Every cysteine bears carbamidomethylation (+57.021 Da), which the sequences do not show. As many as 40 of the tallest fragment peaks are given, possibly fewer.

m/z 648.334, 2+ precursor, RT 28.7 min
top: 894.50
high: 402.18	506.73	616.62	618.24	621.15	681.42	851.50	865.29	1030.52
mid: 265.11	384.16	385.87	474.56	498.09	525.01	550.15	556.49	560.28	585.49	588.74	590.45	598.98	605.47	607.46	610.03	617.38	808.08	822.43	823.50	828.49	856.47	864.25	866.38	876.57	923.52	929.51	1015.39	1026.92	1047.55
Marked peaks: y4 = 402.18, y8 = 822.43, y9 +T = 923.52, b8 = 823.50, b9 +A = 894.50, y4-H2O = 384.16, b9-H2O = 876.57
Likeliest peptide: AEATTLHVAPQGT - very strong, 99%
Mods: none; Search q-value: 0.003; Protein: Complement component C8 gamma chain (C8G, P07360); Location: 70-82; Organism: Homo sapiens; Observed mass: 1294.653 Da; Cleavage: one end was not made by the enzyme; Residues whose order the peaks leave open: A1-T4, L6-V8, P10-T13

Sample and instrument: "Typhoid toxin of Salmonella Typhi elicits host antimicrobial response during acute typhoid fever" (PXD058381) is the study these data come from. The analysed material came from Homo sapiens. The sample: material: blood plasma, immunodepleted of 14 abundant proteins. Proteins were subjected to digestion with trypsin. Instrument used: LTQ Orbitrap Elite. Fragmentation used: CID. Low-resolution MS/MS; allow 0.5 m/z on fragment masses.